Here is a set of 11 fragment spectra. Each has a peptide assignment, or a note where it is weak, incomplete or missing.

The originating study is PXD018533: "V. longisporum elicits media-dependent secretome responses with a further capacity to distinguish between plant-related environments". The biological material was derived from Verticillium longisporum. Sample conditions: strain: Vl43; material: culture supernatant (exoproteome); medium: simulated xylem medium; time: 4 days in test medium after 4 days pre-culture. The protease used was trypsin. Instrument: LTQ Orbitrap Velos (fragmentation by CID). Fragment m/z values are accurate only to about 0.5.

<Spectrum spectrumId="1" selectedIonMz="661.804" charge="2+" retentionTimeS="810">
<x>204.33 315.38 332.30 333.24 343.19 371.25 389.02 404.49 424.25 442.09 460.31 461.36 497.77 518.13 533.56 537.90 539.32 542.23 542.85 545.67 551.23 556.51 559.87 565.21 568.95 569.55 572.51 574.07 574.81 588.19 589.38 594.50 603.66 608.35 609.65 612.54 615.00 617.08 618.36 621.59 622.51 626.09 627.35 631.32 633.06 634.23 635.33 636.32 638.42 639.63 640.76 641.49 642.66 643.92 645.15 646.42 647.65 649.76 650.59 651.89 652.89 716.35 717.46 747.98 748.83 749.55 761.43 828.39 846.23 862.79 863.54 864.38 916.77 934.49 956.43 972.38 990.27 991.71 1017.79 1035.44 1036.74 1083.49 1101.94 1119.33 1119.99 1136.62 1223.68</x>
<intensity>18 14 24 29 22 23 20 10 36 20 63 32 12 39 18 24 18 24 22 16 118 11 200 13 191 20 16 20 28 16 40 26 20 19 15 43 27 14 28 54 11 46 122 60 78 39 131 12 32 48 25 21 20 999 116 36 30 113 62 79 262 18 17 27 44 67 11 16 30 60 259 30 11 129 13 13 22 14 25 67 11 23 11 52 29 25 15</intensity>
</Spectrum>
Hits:
1) VSTTANC[+57.0215]QGAQ[+0.9840]GK (prob. 98%)
Calculated monoisotopic mass: 1321.5932 Da
Explained intensity: 29%
Fragment assignments: y3 333.24, b4-H2O 371.25, b5 460.31, y11-H2O++ 559.87, y11++ 568.95, y6 589.38, parent-H2O++ 652.89, y7 749.55, y8 863.54, y8 isotope 864.38, y9 934.49, y10 1035.44, y11 1136.62

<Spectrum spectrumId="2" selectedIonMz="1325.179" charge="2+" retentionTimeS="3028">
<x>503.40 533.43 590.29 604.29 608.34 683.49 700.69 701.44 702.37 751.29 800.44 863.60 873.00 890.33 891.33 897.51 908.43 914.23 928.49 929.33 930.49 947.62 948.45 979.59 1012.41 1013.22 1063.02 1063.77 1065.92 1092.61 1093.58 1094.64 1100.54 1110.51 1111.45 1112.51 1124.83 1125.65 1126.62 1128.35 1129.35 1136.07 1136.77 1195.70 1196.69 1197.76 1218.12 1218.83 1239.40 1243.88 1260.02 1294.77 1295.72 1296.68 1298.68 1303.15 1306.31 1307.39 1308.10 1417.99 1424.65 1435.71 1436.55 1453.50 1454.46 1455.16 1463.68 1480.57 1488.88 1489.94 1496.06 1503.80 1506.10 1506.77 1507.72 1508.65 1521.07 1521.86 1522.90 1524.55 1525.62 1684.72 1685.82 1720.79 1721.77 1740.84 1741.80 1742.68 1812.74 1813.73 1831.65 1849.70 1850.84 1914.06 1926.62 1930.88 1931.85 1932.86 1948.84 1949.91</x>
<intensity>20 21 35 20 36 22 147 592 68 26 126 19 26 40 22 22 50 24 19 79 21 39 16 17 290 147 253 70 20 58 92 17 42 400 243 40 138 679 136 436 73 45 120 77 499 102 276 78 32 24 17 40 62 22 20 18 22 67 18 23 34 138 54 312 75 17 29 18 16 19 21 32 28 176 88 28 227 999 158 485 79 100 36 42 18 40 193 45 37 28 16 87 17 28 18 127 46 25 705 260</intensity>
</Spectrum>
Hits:
1) TIYFTPNAGYPEVAPVEVPAGQ[+0.9840]SIK (prob. 90%)
Calculated monoisotopic mass: 2648.3374 Da
Explained intensity: 77%
Fragment assignments: y5 533.43, y6 604.29, b5-H2O 608.34, y7 701.44, y7 isotope 702.37, y8 800.44, b8-H2O 890.33, b8 908.43, y9 929.33, y9 isotope 930.49, y20++ 1012.41, y21++ 1063.02, a10 1100.54, b10-H2O 1110.51, y11 1125.65, y11 isotope 1126.62, b10 1128.35, b10 isotope 1129.35, y22++ 1136.77, y12 1196.69, y12 isotope 1197.76, y23++ 1218.12, y13 1295.72, y13 isotope 1296.68, y14 1424.65, b13-H2O 1435.71, b13 1453.50, b13 isotope 1454.46, y15-H2O 1503.80, b14-H2O 1506.77, y15 1521.86, y15 isotope 1522.90, b14 1524.55, b14 isotope 1525.62, y16 1684.72, y16 isotope 1685.82, b16 1720.79, b16 isotope 1721.77, y17 1741.80, y17 isotope 1742.68, b17 1849.70, b17 isotope 1850.84, b18-H2O 1930.88, b18 1948.84, b18 isotope 1949.91

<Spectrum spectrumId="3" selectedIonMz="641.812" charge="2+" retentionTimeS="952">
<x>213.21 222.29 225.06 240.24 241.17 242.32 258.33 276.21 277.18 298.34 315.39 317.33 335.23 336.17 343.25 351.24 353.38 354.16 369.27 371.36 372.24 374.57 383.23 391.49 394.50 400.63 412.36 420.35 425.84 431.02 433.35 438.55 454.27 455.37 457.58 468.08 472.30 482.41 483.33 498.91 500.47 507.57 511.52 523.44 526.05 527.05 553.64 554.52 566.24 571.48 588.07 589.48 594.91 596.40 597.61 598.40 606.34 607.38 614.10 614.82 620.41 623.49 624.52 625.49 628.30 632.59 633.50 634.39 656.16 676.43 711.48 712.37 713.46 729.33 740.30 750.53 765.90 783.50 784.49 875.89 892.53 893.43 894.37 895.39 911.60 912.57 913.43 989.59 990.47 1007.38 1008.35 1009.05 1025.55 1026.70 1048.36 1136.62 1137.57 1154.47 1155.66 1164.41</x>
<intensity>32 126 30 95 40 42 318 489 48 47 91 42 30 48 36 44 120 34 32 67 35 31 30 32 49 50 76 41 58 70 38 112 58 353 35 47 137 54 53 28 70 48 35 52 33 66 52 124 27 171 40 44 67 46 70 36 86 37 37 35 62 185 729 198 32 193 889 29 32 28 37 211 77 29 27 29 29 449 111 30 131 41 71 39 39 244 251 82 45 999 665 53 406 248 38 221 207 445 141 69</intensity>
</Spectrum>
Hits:
1) KQ[+0.9840]IEAGTYDEK (prob. 99%)
Calculated monoisotopic mass: 1281.6089 Da
Explained intensity: 51%
Fragment assignments: b2-H2O 240.24, b2 258.33, y2 276.21, a3 343.25, b3-H2O 353.38, b3 371.36, a4 472.30, b4-H2O 482.41, b4 500.47, y4 or b5-NH3 554.52, b5 571.48, b6 628.30, b7-H2O 711.48, y6 712.37, y6 isotope 713.46, b7 729.33, y7 783.50, y7 isotope 784.49, b8 892.53, b8 isotope 893.43, y8 912.57, b9-H2O 989.59, b9 1007.38, b9 isotope 1008.35, y9 1025.55, y9 isotope 1026.70, b10 1136.62, y10 1154.47, y10 isotope 1155.66

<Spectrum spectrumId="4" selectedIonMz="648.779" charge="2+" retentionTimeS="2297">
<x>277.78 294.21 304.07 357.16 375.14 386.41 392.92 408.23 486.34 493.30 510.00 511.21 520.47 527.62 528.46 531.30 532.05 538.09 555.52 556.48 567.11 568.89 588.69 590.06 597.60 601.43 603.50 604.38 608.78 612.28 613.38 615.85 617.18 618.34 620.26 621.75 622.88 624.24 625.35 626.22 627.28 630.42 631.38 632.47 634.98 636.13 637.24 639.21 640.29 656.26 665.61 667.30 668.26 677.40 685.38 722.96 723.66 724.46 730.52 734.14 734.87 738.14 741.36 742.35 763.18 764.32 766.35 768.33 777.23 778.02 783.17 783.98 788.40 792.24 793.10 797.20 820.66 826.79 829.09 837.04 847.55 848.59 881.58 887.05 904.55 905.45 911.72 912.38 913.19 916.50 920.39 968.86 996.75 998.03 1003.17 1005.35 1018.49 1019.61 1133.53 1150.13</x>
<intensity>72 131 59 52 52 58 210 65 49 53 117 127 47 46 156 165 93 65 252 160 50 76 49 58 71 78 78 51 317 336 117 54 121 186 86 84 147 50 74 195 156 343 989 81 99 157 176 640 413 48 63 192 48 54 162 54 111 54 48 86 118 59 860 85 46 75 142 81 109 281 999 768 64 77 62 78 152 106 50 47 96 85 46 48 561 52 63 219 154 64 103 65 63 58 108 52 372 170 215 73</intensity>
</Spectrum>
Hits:
1) YN[+0.9840]NYEGFNFK (prob. 60%)
2) YNN[+0.9840]YEGFNFK (prob. 40%)
The doubt is over which residue is modified.
Fragment assignments, assuming the first: y2 294.21, b3-H2O 375.14, y3 408.23, y8++ 510.00, y4 555.52, y5 612.28, y5 isotope 613.38, b5-H2O 667.30, b5 685.38, y6 741.36, y7 904.55, y7 isotope 905.45, y8 1018.49, y8 isotope 1019.61, y9 1133.53

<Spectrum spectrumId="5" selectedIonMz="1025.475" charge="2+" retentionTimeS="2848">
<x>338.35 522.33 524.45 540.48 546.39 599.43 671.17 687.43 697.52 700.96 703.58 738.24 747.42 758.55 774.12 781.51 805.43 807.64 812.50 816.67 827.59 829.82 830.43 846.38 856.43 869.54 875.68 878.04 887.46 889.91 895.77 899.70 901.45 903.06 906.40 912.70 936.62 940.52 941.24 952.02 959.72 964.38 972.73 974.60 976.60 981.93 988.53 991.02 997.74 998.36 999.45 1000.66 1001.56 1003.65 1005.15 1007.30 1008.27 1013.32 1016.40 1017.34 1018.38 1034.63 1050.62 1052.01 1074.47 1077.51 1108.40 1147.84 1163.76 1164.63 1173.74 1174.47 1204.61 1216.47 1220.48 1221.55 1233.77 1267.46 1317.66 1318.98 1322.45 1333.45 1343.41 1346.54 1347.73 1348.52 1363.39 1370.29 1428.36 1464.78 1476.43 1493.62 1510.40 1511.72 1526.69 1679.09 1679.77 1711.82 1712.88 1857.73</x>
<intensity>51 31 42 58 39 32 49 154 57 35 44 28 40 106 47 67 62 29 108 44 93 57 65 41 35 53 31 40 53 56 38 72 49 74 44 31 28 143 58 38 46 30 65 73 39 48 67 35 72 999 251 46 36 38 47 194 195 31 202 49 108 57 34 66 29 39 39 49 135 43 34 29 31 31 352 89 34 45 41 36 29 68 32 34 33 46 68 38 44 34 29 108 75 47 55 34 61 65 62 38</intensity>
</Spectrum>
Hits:
1) AVTVGEC[+57.0215]LGEP[+15.9949]YAYWYR (prob. 65%)
2) AVTVGEC[+57.0215]LGEPYAYW[+15.9949]YR (prob. 5%)
3) anything else (prob. 30%)
The doubt is over which residue is modified.
Fragment assignments, assuming the first: y4 687.43, y5 758.55, b8 830.43, b9 887.46, y15++ 940.52, b10-H2O 998.36, b10-H2O isotope 999.45, y7 1034.63, y8 1163.76, y8 isotope 1164.63, y9 1220.48, y9 isotope 1221.55, y10 1333.45, y11 1493.62, b14 1526.69, y13 1679.77, b16-H2O 1857.73

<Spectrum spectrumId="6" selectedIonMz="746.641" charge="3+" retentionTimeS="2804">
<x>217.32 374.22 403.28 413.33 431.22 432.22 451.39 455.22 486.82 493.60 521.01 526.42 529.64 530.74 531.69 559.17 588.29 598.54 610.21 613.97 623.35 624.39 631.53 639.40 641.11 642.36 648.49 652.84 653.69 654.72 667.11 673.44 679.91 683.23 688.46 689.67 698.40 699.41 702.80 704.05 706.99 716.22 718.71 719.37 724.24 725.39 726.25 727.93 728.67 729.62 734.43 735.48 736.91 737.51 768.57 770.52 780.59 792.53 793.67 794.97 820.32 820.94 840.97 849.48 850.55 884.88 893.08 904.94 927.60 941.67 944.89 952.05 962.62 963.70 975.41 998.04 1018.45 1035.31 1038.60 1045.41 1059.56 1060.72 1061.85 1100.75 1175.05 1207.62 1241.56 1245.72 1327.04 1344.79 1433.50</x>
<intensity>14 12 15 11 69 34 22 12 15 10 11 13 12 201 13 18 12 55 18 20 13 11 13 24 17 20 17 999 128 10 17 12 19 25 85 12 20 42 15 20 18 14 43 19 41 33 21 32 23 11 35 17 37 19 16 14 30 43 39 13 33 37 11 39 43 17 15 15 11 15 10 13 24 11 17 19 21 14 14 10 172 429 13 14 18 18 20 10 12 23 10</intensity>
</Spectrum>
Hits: not identified

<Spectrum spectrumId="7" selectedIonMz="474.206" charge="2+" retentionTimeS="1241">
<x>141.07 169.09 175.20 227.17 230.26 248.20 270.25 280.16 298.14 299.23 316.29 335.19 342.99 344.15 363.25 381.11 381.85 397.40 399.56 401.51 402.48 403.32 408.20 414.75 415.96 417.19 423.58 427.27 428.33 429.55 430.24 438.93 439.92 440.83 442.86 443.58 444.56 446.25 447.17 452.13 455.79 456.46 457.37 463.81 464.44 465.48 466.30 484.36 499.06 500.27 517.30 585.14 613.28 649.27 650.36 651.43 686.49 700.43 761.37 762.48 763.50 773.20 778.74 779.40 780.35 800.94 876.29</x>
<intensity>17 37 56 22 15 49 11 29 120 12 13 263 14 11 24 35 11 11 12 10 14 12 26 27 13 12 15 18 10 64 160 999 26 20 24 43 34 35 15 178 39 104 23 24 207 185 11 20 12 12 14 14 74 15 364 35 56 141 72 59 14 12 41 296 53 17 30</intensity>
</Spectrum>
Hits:
1) APEWQ[+0.9840]C[+57.0215]R (prob. 99%)
Calculated monoisotopic mass: 946.3967 Da
Explained intensity: 60%
Fragment assignments: b2 169.09, y1 175.20, b3-H2O 280.16, b3 298.14, y2 335.19, y6++ 438.93, y3-H2O 446.25, y3 464.44, b4 484.36, b5 613.28, y4 650.36, y4 isotope 651.43, y5-H2O 761.37, y5 779.40, y5 isotope 780.35

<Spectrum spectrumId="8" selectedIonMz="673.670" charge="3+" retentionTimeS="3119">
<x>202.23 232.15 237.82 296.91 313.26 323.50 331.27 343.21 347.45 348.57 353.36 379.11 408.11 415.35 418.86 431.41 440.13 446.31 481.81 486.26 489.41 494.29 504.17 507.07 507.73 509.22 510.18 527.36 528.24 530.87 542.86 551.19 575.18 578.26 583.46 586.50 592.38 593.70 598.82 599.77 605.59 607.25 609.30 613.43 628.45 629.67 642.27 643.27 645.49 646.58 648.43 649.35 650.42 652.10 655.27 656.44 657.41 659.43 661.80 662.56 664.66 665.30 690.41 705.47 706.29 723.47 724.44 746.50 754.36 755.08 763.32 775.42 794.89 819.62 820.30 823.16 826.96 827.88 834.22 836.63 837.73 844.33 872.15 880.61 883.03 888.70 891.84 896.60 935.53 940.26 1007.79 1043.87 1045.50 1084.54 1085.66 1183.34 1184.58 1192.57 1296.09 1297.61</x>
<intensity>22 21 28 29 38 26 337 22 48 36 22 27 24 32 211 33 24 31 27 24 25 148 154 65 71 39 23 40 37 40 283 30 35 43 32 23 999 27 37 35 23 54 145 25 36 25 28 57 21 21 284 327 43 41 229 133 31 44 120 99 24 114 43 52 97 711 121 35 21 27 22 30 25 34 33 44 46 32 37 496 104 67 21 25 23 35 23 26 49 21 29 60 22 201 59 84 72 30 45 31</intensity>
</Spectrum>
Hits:
1) FAGGPGVVEGAAAVINN[+0.9840]FDGR (prob. 95%)
2) FAGGPGVVEGAAAVIN[+0.9840]NFDGR (prob. 5%)
The doubt is over which residue is modified.
Calculated monoisotopic mass: 2017.9858 Da
Explained intensity: 51%
Fragment assignments, assuming the first: y2 232.15, y7++ 418.86, y4 494.29, y9++ 504.17, b13++ 542.86, b14++ 592.38, y5 609.30, b15++ 649.35, y6-NH3 or b16++ 706.29, y6 723.47, y6 isotope 724.44, y7 836.63, y7 isotope 837.73, y8 935.53, b13 1084.54, b13 isotope 1085.66

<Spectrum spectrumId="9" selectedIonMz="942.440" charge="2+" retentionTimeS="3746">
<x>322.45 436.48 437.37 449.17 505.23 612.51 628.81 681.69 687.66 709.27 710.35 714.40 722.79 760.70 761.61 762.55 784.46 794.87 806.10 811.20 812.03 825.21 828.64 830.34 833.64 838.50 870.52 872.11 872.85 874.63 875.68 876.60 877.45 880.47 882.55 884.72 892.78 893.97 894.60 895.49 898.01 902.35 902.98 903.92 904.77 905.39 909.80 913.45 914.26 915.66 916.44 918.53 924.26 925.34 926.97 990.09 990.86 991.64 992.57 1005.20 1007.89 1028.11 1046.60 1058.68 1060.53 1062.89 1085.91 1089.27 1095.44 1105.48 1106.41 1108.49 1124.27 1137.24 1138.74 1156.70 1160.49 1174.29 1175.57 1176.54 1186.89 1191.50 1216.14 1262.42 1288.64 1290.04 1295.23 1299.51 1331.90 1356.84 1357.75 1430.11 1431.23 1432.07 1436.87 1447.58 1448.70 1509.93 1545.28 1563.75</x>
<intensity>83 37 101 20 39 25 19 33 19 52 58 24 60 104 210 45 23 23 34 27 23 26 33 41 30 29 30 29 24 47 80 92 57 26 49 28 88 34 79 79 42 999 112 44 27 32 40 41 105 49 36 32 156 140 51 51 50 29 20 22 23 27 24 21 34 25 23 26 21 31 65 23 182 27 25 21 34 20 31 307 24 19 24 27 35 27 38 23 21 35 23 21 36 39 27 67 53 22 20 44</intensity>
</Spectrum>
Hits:
1) FDWFLNADNPQVN[+0.9840]FR (prob. 45%)
2) FDWFLNADNPQ[+0.9840]VNFR (prob. 30%)
3) FDWFLNADN[+0.9840]PQVNFR (prob. 15%)
The doubt is over which residue is modified.
Fragment assignments, assuming the first: y2 322.45, y3 437.37, y6 761.61, y6 isotope 762.55, y7 875.68, b7-H2O 876.60, b7 894.60

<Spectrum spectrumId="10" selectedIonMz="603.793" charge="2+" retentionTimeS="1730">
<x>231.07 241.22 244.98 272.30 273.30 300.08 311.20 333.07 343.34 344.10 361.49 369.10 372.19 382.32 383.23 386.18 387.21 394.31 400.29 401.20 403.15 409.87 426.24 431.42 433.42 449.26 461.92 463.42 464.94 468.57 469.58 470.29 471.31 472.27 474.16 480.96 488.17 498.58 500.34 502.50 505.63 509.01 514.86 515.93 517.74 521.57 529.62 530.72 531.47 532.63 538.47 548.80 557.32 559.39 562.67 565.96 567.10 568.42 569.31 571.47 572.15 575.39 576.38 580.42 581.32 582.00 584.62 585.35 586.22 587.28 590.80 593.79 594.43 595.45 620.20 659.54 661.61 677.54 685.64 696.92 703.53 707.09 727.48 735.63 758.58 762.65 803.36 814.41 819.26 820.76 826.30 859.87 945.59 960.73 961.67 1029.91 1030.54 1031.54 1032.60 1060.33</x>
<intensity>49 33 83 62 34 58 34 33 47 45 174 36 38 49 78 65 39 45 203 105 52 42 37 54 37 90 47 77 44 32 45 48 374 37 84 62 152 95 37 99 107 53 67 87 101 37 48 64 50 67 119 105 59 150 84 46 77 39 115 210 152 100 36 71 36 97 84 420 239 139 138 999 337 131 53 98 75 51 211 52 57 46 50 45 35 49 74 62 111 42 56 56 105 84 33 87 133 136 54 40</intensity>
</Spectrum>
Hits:
1) MDTTVQGALN[+0.9840]R (prob. 95%)
Calculated monoisotopic mass: 1205.5710 Da
Explained intensity: 10%
Fragment assignments: y3-NH3 386.18, y3 403.15, b4 449.26, y4 474.16, y10++ 538.47, parent-H2O++ 594.43, y6 659.54, y9 960.73, y9 isotope 961.67

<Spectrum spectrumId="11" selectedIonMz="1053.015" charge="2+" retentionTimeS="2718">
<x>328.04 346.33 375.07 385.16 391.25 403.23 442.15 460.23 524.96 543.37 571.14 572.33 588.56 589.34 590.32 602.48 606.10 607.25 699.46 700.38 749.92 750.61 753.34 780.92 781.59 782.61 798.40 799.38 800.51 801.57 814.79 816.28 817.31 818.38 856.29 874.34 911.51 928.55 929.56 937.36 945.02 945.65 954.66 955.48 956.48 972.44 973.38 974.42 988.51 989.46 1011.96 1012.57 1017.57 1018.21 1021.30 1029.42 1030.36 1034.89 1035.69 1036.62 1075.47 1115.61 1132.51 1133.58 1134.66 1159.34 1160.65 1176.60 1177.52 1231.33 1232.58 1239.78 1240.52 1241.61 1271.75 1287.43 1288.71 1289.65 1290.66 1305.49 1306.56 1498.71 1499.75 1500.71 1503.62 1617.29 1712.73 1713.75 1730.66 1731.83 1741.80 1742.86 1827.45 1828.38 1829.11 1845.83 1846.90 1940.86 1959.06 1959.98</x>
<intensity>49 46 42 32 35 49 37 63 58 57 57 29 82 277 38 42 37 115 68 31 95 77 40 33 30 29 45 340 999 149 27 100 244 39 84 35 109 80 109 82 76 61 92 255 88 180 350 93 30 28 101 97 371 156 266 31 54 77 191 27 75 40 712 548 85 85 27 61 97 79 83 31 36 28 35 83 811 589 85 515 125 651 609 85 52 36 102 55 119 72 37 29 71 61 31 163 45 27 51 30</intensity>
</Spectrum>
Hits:
1) Q[+0.9840]SM[+15.9949]GGEPIGVGFQPTNIDIK (prob. 95%)
Calculated monoisotopic mass: 2104.0147 Da
Explained intensity: 72%
Fragment assignments: y3 375.07, b4-H2O 403.23, b5-H2O 460.23, b6-H2O 589.34, y5 602.48, b6 607.25, y14++ 749.92, b8-H2O 799.38, y7 800.51, y7 isotope 801.57, b8 817.31, b8 isotope 818.38, b9-H2O 856.29, b9 874.34, y8-NH3 911.51, y8 928.55, y18++ 945.02, b10-H2O 955.48, b10-H2O isotope 956.48, b10 973.38, b10 isotope 974.42, y19++ 988.51, b11-H2O 1012.57, b11 1030.36, y9 1075.47, y10-NH3 1115.61, y10 1132.51, y10 isotope 1133.58, b12-H2O 1159.34, b12 1177.52, y12-NH3 1271.75, b13-H2O 1287.43, y12 1288.71, y12 isotope 1289.65, b13 1305.49, b13 isotope 1306.56, y14 1498.71, y14 isotope 1499.75, b15 1503.62, b17-H2O 1712.73, b17 1730.66, b17 isotope 1731.83, y17 1741.80, y17 isotope 1742.86, b18 1845.83, b18 isotope 1846.90, b19-H2O 1940.86